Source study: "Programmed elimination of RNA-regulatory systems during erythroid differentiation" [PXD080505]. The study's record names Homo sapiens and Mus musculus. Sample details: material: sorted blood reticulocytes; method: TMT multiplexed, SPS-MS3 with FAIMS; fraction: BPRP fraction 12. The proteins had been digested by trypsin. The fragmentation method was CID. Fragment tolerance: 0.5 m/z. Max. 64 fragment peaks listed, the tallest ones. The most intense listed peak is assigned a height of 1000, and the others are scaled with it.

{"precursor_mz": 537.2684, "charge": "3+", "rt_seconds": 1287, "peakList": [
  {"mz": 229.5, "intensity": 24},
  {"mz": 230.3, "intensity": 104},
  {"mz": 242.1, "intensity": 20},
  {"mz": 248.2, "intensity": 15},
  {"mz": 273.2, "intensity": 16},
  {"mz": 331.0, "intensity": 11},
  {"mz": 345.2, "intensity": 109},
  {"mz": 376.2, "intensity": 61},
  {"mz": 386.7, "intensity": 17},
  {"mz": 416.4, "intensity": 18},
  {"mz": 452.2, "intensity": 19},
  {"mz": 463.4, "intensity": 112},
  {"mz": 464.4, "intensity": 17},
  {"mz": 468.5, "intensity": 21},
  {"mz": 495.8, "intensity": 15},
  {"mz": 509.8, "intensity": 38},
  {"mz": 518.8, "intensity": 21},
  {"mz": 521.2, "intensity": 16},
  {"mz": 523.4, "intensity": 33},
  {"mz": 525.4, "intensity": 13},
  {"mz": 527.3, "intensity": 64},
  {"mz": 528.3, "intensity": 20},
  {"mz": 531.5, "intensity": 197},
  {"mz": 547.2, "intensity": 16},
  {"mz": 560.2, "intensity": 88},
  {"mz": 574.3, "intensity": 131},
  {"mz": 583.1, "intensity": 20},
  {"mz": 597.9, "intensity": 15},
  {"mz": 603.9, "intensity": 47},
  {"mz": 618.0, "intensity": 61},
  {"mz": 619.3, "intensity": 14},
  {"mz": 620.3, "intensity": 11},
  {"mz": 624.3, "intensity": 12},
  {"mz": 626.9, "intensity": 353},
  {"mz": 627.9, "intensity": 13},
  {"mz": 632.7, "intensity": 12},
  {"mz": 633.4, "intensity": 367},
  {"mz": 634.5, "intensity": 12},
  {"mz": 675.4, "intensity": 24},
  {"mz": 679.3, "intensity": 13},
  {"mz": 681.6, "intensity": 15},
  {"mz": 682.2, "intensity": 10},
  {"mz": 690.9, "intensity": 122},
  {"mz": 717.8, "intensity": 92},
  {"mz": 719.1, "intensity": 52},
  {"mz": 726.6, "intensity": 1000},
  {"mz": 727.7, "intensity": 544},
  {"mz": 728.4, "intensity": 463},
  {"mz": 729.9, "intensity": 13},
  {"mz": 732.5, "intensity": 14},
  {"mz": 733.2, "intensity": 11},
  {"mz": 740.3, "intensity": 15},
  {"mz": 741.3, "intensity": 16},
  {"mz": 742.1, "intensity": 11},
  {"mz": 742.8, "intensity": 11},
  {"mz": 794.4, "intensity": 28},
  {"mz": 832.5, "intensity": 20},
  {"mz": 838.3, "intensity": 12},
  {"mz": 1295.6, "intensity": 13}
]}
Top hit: [+229.1629]-DAMQYASESK[+229.1629] with a sodium ion in place of a proton (+21.982 Da) (unlocalised)
Posterior probability: 90%
Peak labels: 376.2 is y1 +K[+229.1629], 463.4 is y2 +S, 468.5 is y6(2+), 633.4 is y9(2+) +AMQ, 345.2 is b1 +[+229.1629]-D, 675.4 is b4 +AMQ, 574.3 is b8(2+), 618.0 is b9(2+) +S, 523.4 is y7-H2O(2+), 531.5 is parent-H2O(3+), 464.4 is y2 isotope